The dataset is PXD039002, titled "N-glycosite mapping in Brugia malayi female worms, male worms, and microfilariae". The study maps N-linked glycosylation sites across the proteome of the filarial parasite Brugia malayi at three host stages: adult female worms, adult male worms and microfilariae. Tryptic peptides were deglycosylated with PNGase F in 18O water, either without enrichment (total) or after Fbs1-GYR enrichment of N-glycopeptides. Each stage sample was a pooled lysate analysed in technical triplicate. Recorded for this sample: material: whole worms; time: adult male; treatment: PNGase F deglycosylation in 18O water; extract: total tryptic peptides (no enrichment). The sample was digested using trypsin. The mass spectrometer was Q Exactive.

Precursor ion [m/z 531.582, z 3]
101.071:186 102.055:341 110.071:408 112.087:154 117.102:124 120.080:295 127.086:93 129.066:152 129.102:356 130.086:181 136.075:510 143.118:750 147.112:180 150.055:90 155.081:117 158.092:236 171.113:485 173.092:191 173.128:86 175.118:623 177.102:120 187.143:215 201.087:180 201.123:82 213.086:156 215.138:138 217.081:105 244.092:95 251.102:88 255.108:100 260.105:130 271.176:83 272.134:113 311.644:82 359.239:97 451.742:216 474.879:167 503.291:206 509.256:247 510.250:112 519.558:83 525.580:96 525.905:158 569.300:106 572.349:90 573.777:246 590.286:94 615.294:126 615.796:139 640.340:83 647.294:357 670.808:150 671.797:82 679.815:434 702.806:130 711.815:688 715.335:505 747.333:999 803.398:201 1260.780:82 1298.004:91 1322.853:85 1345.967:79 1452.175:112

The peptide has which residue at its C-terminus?
That is arginine (R).

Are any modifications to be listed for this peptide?
Yes - oxidation on M4.

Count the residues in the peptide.
13 residues in total.

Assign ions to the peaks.
175.118 -> y1, 503.291 -> y4, 451.742 -> y7^2, 509.256 -> y8^2, 573.777 -> y9^2, 647.294 -> y10^2, 711.815 -> y11^2, 474.879 -> y11^3, 747.333 -> y12^2, 171.113 -> b2, 158.092 -> y1-NH3, 272.134 -> y2-NH3, 615.294 -> y10-CH4SO^2, 679.815 -> y11-CH4SO^2, 702.806 -> y11-H2O^2, 715.335 -> y12-CH4SO^2, 143.118 -> a2, 510.250 -> prec-CH4SO^3, 525.580 -> prec-H2O^3, 525.905 -> prec-NH3^3, 173.092 -> AE-CO internal, 187.143 -> TL-CO internal, 201.087 -> AE internal, 215.138 -> TL internal, 244.092 -> NE internal, 102.055 -> E immonium, 112.087 -> R-NH3 immonium, 615.796 -> y10-CH4SO^2 M+1

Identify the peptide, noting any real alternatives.
1) VAEM[Oxidation]EDRNETLNR, probability 0.99